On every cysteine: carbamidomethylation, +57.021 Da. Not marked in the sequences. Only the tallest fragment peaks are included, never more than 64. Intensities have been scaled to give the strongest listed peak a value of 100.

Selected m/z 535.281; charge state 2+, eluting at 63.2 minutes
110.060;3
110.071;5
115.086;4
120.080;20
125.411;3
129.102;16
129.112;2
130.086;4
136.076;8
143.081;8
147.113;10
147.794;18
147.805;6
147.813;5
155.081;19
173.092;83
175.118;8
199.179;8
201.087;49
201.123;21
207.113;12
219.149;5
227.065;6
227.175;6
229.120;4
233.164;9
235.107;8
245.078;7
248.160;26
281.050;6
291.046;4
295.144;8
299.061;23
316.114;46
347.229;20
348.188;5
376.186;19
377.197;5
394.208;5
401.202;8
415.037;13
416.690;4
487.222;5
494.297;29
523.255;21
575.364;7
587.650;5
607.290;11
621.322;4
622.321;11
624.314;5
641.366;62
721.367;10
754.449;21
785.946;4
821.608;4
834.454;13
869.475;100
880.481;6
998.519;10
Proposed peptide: AEDIFFVTK
Estimated probability: 0.99
Alternatives: none
Modifications: none
Share of listed intensity explained: 66%
Residues the ladder does not order: none
Fragment ions: {"imm F": 120.08, "y1-18": 129.10, "y1-17": 130.09, "y1": 147.11, "a2": 173.09, "b2": 201.09, "int. VT": 201.12, "int. ED-18": 227.07, "int. DI": 229.12, "int. ED": 245.08, "y2": 248.16, "int. FF": 295.14, "b3": 316.11, "y3": 347.23, "int. DIF": 376.19, "y4": 494.30, "int. DIFF": 523.26, "y5": 641.37, "y6": 754.45, "y7": 869.48, "y8": 998.52}

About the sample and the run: Digestion was done with trypsin. The instrument in this experiment was LTQ Orbitrap; ions were fragmented by HCD.